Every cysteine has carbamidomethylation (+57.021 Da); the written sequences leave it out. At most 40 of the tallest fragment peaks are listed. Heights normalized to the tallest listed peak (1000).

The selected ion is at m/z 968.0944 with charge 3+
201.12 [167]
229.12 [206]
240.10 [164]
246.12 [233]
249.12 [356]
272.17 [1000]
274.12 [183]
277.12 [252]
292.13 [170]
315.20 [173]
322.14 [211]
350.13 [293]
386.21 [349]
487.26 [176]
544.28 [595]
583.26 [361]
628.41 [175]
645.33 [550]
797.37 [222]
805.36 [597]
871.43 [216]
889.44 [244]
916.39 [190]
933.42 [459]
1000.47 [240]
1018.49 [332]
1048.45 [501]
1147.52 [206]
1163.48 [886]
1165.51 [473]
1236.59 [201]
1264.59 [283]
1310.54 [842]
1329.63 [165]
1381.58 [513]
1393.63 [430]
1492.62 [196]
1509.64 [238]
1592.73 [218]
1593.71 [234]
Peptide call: EFLDRLDEM(+15.99)VEQAFDDQCTGTNPR
Confidence: 0.99
Also possible: none found
Mods: oxidation on M9; Matched intensity: 85%; Source protein: Aldehyde-alcohol dehydrogenase (Cthe_0423, A3DCI2)
Fragment assignments: 201.12: LD-28 internal, 229.12: LD internal, 249.12: a2, 272.17: y2, 277.12: b2, 386.21: y3, 487.26: y4, 544.28: y5, 583.26: b9^2, 645.33: y6, 805.36: y7, 871.43: b7-18, 889.44: b7, 916.39: y8-17, 933.42: y8, 1000.47: b8-18, 1018.49: b8, 1048.45: y9, 1147.52: b9-18, 1163.48: y10, 1165.51: b9, 1236.59: a10, 1264.59: b10, 1310.54: y11, 1329.63: b11-64, 1381.58: y12, 1393.63: b11, 1492.62: y13-17, 1509.64: y13, 1592.73: b13

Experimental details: Recorded for this sample: organism: SEM1b microbial consortium (Ruminiclostridium thermocellum, Coprothermobacter proteolyticus, Methanothermobacter thermautotrophicus and others); material: cells from culture; medium: spruce cellulose medium; time: 38 h. The sample was digested using trypsin. Setup: Q Exactive, HCD.